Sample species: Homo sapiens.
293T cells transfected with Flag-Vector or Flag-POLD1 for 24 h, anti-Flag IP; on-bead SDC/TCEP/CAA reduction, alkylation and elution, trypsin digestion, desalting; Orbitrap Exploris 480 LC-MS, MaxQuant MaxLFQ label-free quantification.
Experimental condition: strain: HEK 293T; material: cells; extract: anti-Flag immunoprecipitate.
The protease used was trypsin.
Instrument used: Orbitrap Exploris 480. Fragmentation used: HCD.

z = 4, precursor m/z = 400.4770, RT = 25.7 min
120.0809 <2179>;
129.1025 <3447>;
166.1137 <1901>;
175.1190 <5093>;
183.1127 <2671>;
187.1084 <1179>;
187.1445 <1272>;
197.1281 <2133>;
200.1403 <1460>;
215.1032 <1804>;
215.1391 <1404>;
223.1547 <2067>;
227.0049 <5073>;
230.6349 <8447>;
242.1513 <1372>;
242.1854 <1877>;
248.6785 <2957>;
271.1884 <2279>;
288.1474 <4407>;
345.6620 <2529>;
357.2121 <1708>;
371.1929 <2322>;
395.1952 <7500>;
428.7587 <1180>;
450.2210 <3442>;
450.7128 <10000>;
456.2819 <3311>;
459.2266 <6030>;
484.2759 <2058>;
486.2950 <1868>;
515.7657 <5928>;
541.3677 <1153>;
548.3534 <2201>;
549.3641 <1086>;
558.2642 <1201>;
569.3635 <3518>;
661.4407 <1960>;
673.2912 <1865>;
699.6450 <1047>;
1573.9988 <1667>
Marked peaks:
ion	m/z
y1	175.1190
y2(2+)	166.1137
y3(2+)	230.6349
y4(2+)	288.1474
y5(2+)	345.6620
y6(2+)	395.1952
y7(2+)	459.2266
y8(2+)	515.7657
b2	242.1854
b3	357.2121
b4	456.2819
b5	569.3635
y4-NH3	558.2642
y5-NH3	673.2912
y7-H2O(2+)	450.2210
y7-NH3(2+)	450.7128
a5	541.3677
internal DV-CO	187.1084
internal DV	215.1032
internal LQ	242.1513
Top hit: LKDVLLQVDDERR (0.99)
Modified residues: none; Monoisotopic mass: 1597.8788 Da; Precursor error: +0.1 ppm; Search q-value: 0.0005; Protein's organism: Homo sapiens; Observed mass: 1597.879 Da